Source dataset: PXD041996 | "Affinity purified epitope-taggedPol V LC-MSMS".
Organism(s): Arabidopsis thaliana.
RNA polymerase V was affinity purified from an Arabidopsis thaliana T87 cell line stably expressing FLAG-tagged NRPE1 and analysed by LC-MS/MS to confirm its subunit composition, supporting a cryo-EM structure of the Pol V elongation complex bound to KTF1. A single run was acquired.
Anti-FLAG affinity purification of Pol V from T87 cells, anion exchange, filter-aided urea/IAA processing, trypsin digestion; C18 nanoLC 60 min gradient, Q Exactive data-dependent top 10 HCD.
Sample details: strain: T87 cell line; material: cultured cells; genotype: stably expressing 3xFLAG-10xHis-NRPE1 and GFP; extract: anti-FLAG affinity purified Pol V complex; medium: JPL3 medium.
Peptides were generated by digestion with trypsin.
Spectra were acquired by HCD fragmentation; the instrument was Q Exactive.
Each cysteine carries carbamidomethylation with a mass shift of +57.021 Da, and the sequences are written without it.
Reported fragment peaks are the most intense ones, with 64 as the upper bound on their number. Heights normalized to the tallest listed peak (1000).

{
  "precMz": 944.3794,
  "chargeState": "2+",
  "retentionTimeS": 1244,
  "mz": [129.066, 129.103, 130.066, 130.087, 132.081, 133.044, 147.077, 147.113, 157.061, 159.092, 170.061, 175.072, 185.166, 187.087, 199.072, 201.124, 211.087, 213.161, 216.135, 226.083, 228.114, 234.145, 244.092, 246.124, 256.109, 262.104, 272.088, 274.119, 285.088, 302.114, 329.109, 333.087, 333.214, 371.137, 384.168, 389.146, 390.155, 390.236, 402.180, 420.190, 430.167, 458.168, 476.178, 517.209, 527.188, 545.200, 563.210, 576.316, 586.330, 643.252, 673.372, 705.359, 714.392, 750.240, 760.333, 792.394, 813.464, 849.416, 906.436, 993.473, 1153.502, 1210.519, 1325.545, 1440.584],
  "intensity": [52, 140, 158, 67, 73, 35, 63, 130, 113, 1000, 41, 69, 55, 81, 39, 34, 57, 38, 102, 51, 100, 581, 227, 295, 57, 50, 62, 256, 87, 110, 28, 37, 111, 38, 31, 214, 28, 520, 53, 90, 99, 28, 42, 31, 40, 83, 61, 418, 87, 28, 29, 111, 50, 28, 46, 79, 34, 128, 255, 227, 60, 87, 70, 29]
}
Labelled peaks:
| m/z | ion |
|---|---|
| 129.103 | y1-18 |
| 130.087 | y1-17 |
| 133.044 | immonium C(cam) |
| 147.077 | a2 |
| 147.113 | y1 |
| 157.061 | b2-18 |
| 159.092 | immonium W |
| 175.072 | b2 |
| 216.135 | y2-18 |
| 234.145 | y2 |
| 244.092 | b3-18 |
| 246.124 | internal SW-28 |
| 256.109 | internal SW-18 |
| 262.104 | b3 |
| 274.119 | internal SW |
| 302.114 | internal WD |
| 333.087 | internal N[+0.9840]GC |
| 333.214 | y3 |
| 371.137 | internal SWD-18 |
| 389.146 | internal SWD |
| 390.236 | y4 |
| 476.178 | internal SSWD |
| 545.200 | b5-18 |
| 563.210 | b5 |
| 576.316 | y5 |
| 705.359 | y6 |
| 792.394 | y7 |
| 849.416 | y8 |
| 906.436 | y9 |
| 993.473 | y10 |
| 1153.502 | y11 |
| 1210.519 | y12 |
| 1325.545 | y13 |
| 1440.584 | y14 |
Ranking: {"SSSWDN[+0.9840]GCSGGSEWGVSK": 0.99}
Modified residues: deamidation on N6 | Elemental formula: C77H110N22O32S | Monoisotopic mass: 1886.7377 Da | Bonds covered: 16 of 17 | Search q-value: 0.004 | Observed mass: 1886.744 Da | Order taken from the database: none